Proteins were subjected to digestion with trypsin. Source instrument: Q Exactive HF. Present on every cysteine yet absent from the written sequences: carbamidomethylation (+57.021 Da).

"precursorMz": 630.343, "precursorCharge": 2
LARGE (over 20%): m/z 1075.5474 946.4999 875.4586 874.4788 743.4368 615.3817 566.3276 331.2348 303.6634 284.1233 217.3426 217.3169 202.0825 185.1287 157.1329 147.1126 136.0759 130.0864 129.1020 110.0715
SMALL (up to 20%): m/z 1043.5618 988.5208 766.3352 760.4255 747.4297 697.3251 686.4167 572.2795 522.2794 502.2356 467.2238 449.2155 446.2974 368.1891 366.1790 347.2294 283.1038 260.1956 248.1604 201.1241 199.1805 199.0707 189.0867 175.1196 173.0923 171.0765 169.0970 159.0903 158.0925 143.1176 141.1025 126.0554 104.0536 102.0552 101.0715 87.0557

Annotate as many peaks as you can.
y8 at 743.4368, y1-H2O at 129.1020, a2 at 157.1329, y1 at 147.1126, b2 at 185.1287, y9 at 874.4788, y1-NH3 at 130.0864, y11 at 1075.5474, y3 at 331.2348, y6 at 615.3817, Imm-M at 104.0536, y7 at 686.4167, Imm-N at 87.0557, y10 at 988.5208, b4-H2O at 368.1891, y2 at 260.1956

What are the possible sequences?
ALSNMGAGNIALK
ID confidence: 99%